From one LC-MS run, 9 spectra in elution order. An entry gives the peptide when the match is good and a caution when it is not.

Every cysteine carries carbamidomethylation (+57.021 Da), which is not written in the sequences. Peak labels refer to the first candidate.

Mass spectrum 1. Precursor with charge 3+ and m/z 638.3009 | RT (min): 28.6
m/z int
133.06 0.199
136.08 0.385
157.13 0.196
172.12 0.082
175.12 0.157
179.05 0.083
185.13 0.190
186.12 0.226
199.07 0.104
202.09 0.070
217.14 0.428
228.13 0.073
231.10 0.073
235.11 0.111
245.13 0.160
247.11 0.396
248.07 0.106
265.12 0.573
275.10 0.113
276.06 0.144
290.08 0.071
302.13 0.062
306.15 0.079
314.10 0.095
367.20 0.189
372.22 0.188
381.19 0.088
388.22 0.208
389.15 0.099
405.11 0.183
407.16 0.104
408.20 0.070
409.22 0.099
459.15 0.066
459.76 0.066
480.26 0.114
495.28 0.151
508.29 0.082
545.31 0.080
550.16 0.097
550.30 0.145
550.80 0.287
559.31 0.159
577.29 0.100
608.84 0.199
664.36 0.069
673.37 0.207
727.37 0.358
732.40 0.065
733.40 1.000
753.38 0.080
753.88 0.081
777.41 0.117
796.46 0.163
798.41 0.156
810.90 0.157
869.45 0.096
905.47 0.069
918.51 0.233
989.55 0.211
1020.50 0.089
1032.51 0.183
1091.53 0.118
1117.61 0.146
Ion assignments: no assignments
Candidates, best first: no reliable match
A peptide near this m/z would explain some peaks: ALADQSIEATTR, 2+, precursor 638.33. Ions: y1 175.12, b2 185.13, y5 577.29, y7 777.41, y8 905.47, y9 1020.50, y10 1091.53

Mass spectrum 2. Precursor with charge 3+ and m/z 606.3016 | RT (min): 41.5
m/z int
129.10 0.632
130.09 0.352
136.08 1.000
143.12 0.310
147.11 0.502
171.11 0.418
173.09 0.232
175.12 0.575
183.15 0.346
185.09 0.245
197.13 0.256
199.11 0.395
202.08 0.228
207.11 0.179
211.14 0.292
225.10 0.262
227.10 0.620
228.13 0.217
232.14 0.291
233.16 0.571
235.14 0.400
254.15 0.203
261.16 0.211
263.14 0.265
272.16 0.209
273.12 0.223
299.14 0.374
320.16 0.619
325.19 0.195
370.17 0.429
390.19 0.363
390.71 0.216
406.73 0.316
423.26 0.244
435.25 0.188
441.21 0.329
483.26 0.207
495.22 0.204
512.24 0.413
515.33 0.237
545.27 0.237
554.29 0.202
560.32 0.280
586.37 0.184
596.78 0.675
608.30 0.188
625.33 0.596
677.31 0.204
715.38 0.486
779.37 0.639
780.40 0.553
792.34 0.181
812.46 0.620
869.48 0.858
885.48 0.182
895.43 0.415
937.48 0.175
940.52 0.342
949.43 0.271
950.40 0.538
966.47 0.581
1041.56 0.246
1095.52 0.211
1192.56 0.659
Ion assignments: no assignments
Candidates, best first: no confident match

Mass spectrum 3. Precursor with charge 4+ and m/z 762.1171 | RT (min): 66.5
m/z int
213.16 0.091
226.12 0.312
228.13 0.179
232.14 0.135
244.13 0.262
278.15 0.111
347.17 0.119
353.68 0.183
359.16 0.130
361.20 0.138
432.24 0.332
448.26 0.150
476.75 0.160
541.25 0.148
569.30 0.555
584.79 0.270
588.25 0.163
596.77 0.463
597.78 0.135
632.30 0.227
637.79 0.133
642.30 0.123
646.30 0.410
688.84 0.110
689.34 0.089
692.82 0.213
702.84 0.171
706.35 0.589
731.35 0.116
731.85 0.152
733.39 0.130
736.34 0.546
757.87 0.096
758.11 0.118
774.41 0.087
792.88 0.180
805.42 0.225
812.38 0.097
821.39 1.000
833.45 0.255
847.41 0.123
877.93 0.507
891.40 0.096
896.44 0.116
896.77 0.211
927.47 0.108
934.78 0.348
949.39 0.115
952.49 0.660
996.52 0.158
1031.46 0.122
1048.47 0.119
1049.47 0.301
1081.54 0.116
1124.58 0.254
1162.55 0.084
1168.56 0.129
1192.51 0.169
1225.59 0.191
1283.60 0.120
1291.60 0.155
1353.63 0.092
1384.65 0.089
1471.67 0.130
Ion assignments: no assignments
Candidates, best first: unidentified
A peptide near this m/z would explain some peaks: VEGHYYAATGIGAYSQAVGIMK, 3+, precursor 762.71. Ions: y2 278.15, y4 448.26, y8 833.45, b8 891.40, y9 996.52, b10 1049.47, y11 1124.58, b11 1162.55

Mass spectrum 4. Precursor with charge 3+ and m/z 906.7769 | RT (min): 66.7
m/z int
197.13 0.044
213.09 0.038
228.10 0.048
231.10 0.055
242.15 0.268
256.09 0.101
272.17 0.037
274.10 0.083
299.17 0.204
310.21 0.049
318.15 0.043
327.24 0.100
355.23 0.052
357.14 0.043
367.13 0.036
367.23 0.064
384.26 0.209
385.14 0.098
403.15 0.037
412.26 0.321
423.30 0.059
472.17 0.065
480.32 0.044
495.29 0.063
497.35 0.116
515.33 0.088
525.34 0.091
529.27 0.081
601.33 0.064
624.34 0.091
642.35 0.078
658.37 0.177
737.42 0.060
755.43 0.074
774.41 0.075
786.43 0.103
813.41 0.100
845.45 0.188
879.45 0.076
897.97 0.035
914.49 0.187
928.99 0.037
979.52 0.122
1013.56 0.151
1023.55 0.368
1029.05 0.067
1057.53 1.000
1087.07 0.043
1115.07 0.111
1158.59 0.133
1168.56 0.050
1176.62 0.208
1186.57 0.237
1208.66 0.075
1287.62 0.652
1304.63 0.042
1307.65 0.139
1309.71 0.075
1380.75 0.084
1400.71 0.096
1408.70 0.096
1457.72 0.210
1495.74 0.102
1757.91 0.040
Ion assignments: no assignments
Candidates, best first: no peptide assigned
A peptide near this m/z would explain some peaks: GPYSTMYVQQPWTVR, 2+, precursor 906.94. Ions: b3 318.15, y5 658.37, y6 786.43, y7 914.49, y8 1013.56, y9 1176.62, y10 1307.65, y11 1408.70, y12 1495.74

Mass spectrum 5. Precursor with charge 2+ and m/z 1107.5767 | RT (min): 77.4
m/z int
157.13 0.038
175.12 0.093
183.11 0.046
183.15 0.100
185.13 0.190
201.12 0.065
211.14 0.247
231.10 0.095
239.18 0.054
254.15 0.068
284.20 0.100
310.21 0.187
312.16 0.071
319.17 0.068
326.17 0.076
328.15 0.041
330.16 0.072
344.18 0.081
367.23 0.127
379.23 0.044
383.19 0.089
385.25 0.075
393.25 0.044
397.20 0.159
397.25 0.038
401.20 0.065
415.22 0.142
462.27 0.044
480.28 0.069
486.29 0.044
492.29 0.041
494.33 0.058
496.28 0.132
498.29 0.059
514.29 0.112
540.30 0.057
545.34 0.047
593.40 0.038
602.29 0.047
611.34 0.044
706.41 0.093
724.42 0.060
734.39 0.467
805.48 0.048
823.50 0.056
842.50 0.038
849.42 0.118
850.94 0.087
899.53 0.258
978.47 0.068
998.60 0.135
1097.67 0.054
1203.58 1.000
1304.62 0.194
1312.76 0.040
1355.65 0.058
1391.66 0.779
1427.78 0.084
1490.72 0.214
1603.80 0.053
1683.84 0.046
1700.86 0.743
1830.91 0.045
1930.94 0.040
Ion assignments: no assignments
Candidates, best first: no confident match
A peptide near this m/z would explain some peaks: ELSASSNVDNTVVGPSILISGR, 2+, precursor 1108.08. Ions: y1 175.12, y3 319.17, b3 330.16, b4 401.20, y5 545.34, y9 899.53, y10 998.60, y11 1097.67, y13 1312.76, y14 1427.78

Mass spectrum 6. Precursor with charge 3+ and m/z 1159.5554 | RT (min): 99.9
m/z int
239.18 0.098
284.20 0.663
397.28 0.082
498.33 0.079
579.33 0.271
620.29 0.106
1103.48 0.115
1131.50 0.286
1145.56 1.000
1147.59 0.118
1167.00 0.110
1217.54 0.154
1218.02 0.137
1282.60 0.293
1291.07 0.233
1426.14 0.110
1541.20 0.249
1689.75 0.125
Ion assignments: no assignments
Candidates, best first: unassigned

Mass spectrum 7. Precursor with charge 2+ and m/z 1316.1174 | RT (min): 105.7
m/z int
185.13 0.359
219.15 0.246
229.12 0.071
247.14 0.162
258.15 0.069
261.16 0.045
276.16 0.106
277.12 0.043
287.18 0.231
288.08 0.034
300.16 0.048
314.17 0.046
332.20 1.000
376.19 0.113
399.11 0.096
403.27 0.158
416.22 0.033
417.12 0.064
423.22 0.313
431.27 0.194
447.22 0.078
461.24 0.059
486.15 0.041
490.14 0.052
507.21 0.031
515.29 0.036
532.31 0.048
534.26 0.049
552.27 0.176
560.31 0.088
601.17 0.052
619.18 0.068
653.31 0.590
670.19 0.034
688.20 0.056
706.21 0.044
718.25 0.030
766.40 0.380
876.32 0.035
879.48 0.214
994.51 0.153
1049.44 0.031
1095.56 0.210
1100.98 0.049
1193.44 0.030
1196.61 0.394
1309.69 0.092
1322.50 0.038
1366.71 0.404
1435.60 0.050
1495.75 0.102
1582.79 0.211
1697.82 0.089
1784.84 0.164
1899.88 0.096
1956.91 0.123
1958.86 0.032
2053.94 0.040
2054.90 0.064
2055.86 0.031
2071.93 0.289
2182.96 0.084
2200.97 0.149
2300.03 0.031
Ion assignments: no assignments
Candidates, best first: no peptide assigned

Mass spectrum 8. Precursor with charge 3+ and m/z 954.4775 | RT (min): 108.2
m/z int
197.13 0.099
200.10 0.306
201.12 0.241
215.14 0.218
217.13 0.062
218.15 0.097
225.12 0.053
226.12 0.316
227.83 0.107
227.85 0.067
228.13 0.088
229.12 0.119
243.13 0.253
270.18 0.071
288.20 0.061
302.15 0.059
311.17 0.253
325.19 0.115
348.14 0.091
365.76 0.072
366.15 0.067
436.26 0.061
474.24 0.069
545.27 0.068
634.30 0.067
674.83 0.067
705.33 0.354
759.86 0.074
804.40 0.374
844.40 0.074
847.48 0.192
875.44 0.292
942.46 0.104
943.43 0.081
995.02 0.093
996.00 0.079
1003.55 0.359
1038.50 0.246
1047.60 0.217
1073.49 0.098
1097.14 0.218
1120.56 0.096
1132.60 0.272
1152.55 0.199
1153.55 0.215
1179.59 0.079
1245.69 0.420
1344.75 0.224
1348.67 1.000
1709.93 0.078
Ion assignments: no assignments
Candidates, best first: no reliable match
A peptide near this m/z would explain some peaks: AQMSFVLEGVMSQALVAK, 2+, precursor 955.00. Ions: b2 200.10, y2 218.15, y8 847.48, y10 1003.55, y11 1132.60, y12 1245.69, y13 1344.75

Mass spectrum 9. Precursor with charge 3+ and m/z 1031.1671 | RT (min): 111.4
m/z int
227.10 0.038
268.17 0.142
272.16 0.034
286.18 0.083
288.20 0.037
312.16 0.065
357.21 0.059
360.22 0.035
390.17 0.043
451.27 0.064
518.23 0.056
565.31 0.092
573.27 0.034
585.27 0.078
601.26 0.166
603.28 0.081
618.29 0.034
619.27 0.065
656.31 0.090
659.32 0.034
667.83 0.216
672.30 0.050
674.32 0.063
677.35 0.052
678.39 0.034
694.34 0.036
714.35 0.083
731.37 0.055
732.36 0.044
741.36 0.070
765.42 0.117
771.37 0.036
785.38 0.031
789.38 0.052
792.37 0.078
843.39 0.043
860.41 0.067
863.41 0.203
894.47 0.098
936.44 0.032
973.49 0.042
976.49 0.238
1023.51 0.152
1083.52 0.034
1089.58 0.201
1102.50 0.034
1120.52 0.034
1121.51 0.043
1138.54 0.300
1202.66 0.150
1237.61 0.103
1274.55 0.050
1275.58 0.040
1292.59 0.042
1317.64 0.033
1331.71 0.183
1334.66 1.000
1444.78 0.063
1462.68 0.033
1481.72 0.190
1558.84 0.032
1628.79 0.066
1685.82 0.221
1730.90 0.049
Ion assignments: no assignments
Candidates, best first: none found
A peptide near this m/z would explain some peaks: ATIANMAPEYGATIGFFPVDEESLNYLR, 3+, precursor 1030.50. Ions: b3 286.18, y2 288.20, b4 357.21, y3 451.27, y4 565.31, y5 678.39, y6 765.42, y7 894.47, y8 1023.51, y9 1138.54, y10 1237.61, y11 1334.66, y12 1481.72, y13 1628.79, y14 1685.82

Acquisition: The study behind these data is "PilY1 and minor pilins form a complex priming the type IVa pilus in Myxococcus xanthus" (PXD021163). Species: Myxococcus xanthus DK 1622. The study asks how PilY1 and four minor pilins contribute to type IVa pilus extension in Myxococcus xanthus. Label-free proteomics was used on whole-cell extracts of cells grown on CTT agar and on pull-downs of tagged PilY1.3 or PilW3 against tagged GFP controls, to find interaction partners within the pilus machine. Experimental condition: strain: DK1622 derivative. The digesting enzyme was trypsin. Mass spectrometer: Q Exactive.